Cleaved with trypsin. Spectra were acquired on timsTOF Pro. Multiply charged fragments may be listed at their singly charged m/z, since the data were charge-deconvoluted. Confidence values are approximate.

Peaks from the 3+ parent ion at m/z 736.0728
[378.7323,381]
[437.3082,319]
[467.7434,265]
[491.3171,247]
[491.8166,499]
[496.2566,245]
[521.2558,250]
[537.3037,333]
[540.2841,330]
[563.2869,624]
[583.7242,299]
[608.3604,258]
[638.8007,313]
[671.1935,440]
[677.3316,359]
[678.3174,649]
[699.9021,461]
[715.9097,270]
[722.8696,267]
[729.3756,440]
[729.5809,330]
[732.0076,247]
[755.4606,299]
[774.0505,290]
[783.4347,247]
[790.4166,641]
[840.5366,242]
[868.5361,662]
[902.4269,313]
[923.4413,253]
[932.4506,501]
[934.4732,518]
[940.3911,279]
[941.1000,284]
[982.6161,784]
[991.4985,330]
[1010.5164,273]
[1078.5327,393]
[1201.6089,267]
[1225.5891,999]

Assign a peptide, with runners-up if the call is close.
  FQRPLLLLFSGGSINPQYR, 99%

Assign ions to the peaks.
1225.5891 [y11]; 868.5361 [b7]; 790.4166 [y6]; 563.2869 [y4]; 934.4732 [y8]; 699.9021 [b13-18^2]; 1078.5327 [y10]; 677.3316 [y5]; 991.4985 [y9]; 437.3082 [int PLLL]; 755.4606 [b6]; 467.7434 [y8^2]; 608.3604 [b10^2]; 491.3171 [b8^2]; 496.2566 [y9^2]

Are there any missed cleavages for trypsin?
No site was missed.

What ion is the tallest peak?
For m/z 1225.5891, the assignment is y11: the last 11 residues (FSGGSINPQYR), charge 1+.

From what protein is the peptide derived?
Thioredoxin domain-containing protein 16 (Txndc16, Q7TN22), residues 629 to 647.

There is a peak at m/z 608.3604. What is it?
That's b10^2 at m/z 608.3604, in other words the first 10 residues (FQRPLLLLFS), charge 2+.